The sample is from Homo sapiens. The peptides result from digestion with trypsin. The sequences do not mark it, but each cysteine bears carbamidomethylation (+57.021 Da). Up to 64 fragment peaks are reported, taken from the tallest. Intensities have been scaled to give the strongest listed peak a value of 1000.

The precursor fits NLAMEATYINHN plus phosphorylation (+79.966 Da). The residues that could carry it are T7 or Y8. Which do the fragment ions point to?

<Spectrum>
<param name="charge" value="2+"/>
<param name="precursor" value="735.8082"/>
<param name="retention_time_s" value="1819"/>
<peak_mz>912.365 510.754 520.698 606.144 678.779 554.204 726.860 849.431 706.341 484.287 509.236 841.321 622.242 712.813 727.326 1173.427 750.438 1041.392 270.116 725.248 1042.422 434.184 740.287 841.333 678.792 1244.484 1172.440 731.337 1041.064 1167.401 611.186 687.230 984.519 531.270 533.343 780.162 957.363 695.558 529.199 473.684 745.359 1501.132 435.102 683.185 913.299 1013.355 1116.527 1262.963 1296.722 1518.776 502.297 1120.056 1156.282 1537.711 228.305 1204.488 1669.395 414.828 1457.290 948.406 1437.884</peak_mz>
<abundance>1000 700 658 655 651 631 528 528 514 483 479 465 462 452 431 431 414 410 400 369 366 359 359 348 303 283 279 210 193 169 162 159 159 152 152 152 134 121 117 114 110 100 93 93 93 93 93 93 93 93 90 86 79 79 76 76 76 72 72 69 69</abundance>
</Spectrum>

Ion(s) b7 at 731.337 and y5 at 740.287: match for Y8, no match for T7. The site is Y8, that is, NLAMEATY[Phospho]INHN.

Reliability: 99%
Assigned peaks: {"912.37": "y7", "841.32": "y6", "622.24": "y10++", "1041.39": "y8", "270.12": "y2", "740.29": "y5", "678.79": "y11++", "1172.44": "y9", "731.34": "b7"}